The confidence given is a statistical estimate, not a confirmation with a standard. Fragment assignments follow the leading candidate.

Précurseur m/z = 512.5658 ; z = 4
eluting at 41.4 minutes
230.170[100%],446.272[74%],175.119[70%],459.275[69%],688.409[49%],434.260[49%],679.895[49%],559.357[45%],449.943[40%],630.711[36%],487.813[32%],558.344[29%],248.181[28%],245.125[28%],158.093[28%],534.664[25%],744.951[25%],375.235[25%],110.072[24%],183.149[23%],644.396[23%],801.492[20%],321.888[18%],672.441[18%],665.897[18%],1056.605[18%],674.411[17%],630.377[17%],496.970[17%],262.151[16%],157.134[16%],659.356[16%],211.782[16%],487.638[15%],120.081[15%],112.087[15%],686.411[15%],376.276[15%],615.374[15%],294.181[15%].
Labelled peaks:
175.119: y1 +R
262.151: y2 +S
375.235: y3 +I
446.272: y4 +A
559.357: y5 +L
672.441: y6 +I
1056.605: y10
688.409: b8^2
459.275: b8^3
744.951: b9^2 +I
496.970: b9^3
534.664: b10^3 +L
558.344: b11^3 +A
158.093: y1-17
245.125: y2-17
487.813: b4-17^2
615.374: b7-17^2
679.895: b8-17^2
112.087: immonium R-17
120.081: immonium F
230.170: cleaved tag
Best hit: (+229.16)-FTRK(+229.16)PTGEILAISR (0.99)
Theoretical neutral mass: 2046.2355 Da
Mass error: -0.7 ppm
Backbone bonds with an ion: 7 of 13
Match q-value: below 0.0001
Protein: Fructose-1,6-bisphosphate aldolase (cbbA, Q8VW88)
Location: 203-216
Protein's organism: Synechococcus elongatus
Measured neutral mass: 2046.234 Da
Stretches of unproven order: F1-K4, P5-E8

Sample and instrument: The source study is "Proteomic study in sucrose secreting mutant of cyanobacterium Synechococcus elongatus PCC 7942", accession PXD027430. Sample: Synechococcus elongatus PCC 7942 = FACHB-805. Experimental condition: strain: PCC 7942. The protein sample was treated with trypsin for digestion. The data come from Q Exactive HF.